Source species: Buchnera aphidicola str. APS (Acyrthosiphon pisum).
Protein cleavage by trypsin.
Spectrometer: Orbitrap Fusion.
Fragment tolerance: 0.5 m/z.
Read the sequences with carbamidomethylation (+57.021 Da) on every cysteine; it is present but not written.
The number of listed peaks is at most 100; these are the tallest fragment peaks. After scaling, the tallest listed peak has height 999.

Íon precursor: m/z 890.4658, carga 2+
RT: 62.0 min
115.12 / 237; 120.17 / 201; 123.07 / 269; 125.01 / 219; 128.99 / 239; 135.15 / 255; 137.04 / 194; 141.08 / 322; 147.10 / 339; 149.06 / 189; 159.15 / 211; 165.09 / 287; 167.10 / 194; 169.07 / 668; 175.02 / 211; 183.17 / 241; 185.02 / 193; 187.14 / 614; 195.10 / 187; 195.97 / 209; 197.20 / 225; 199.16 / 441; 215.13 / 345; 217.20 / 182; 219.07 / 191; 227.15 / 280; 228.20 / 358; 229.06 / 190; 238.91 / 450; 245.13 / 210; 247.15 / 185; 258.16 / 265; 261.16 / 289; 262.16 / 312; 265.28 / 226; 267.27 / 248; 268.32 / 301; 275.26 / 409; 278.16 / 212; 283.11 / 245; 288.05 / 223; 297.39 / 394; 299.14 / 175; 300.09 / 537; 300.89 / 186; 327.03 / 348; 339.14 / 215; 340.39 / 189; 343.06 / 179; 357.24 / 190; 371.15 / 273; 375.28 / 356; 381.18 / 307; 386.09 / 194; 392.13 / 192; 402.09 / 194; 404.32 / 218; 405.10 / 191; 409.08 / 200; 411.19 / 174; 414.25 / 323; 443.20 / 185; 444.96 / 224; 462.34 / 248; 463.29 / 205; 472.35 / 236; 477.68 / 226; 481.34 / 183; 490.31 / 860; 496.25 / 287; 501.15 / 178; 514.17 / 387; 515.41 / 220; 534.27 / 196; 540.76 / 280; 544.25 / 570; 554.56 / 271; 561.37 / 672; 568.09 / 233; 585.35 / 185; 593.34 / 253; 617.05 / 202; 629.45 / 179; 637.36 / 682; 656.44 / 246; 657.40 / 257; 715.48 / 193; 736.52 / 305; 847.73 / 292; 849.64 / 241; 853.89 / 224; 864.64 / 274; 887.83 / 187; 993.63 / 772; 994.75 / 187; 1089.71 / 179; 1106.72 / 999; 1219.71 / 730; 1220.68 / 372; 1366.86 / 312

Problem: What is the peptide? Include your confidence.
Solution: DALNFIIEQVFSQQK
Reliability: confident, 99%

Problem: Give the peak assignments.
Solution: y(1) +K = 147.10, y(2) +Q = 275.26, y(4) +SQ = 490.31, y(5) +F = 637.36, y(6) +V = 736.52, y(7) +Q = 864.64, y(8) +E = 993.63, y(9) +I = 1106.72, y(10) +I = 1219.71, y(11) +F = 1366.86, b(2) +DA = 187.14, b(3) +L = 300.09, b(4) +N = 414.25, b(5) +F = 561.37, y(2)-17 = 258.16, y(4)-18 = 472.35, b(2)-18 = 169.07, b(5)-17 = 544.25, b(6)-18 = 656.44, b(6)-17 = 657.40, a(2) = 159.15, imm(F) = 120.17, y(8) 13C = 994.75, y(10) 13C = 1220.68